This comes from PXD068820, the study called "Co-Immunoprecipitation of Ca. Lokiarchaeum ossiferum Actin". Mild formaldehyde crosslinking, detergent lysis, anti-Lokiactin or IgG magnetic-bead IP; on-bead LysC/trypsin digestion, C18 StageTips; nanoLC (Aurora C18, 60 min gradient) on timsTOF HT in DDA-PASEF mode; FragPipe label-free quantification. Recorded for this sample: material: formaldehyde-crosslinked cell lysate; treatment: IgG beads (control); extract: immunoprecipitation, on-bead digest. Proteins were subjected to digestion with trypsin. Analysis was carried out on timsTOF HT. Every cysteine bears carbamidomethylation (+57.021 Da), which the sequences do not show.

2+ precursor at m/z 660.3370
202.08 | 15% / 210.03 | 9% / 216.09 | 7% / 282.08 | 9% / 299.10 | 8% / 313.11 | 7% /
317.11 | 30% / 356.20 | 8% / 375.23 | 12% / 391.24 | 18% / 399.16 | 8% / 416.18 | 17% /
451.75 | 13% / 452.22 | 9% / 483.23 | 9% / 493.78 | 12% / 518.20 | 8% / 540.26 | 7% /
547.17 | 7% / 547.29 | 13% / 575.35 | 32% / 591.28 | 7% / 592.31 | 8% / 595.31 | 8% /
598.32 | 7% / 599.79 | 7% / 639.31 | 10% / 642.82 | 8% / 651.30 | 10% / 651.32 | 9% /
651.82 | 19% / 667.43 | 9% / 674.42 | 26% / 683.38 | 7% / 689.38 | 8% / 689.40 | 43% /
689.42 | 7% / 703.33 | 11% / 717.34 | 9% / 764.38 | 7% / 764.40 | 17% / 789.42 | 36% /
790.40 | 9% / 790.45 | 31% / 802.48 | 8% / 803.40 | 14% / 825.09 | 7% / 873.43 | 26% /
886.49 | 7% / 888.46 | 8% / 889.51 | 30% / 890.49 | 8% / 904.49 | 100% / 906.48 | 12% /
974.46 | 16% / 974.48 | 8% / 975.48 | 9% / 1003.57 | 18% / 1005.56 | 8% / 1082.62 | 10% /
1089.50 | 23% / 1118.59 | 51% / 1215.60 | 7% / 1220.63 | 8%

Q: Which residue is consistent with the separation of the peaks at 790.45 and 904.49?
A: A difference of 114.04 is observed; it matches asparagine (N), residue mass 114.04.

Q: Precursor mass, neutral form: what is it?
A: A neutral mass of 1318.659 Da follows from (m/z − 1.00728) × 2.

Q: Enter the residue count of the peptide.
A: 12 residues in total.

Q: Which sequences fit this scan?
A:
#1 NSDVNTANIMLK (prob. 99%)

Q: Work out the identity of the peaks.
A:
* 391.24 = y3
* 689.40 = y6
* 790.45 = y7
* 904.49 = y8
* 1003.57 = y9
* 1118.59 = y10
* 202.08 = b2
* 317.11 = b3
* 416.18 = b4
* 886.49 = y8-H2O
* 493.78 = y9-NH3 2+
* 299.10 = b3-H2O
* 651.32 = precursor-H2O 2+
* 651.82 = precursor-NH3 2+